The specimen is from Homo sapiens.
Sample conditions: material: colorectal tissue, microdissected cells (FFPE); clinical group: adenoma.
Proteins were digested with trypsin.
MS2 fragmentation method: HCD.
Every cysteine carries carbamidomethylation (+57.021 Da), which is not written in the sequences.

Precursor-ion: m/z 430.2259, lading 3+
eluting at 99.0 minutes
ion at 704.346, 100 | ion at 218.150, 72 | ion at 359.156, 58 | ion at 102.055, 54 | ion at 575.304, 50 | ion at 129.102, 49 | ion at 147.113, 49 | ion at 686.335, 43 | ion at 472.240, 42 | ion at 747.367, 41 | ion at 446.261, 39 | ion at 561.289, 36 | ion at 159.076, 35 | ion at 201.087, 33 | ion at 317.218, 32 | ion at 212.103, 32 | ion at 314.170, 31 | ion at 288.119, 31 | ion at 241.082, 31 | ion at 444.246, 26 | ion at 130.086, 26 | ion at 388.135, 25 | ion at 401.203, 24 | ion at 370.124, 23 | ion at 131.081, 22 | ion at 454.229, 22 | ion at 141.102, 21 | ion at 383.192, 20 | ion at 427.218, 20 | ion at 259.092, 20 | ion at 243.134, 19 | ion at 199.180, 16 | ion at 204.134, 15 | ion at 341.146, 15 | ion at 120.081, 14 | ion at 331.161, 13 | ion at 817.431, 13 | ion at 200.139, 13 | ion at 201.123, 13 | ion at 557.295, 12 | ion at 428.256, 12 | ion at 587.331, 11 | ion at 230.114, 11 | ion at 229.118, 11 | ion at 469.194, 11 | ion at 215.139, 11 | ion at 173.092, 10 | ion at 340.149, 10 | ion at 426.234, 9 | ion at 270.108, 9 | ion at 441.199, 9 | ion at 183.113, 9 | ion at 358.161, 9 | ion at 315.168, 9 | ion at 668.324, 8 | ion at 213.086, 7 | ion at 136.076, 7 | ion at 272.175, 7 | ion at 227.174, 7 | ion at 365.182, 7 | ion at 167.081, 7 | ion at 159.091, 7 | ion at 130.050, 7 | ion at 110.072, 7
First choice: ASAELIEEEVAK
Probability correct: 0.99
Mass error: +0.0 ppm; Intensity explained: 79%; Cleavages seen: 10 of 11; Precursor neutral mass: 1287.656 Da
Matched peaks: {"102.055": "immonium E", "129.102": "y1-18", "130.086": "y1-17", "131.081": "a2", "147.113": "y1", "159.076": "b2", "173.092": "int AE-28", "199.180": "int LI-28", "200.139": "y2-18", "201.087": "int AE", "201.123": "y2-17", "212.103": "b3-18", "215.139": "int EL-28", "218.150": "y2", "227.174": "int LI", "229.118": "int EV", "230.114": "b3", "241.082": "int EE-18", "243.134": "int EL", "259.092": "int EE", "270.108": "int SAE-18", "288.119": "int SAE", "314.170": "int AEL", "317.218": "y3", "331.161": "a4", "340.149": "int EEV-18", "341.146": "b4-18", "358.161": "int EEV", "359.156": "b4", "370.124": "int EEE-18", "388.135": "int EEE", "401.203": "int SAEL", "444.246": "a5", "446.261": "y4", "454.229": "b5-18", "472.240": "b5", "557.295": "y5-18", "575.304": "y5", "686.335": "y6-18", "704.346": "y6", "817.431": "y7"}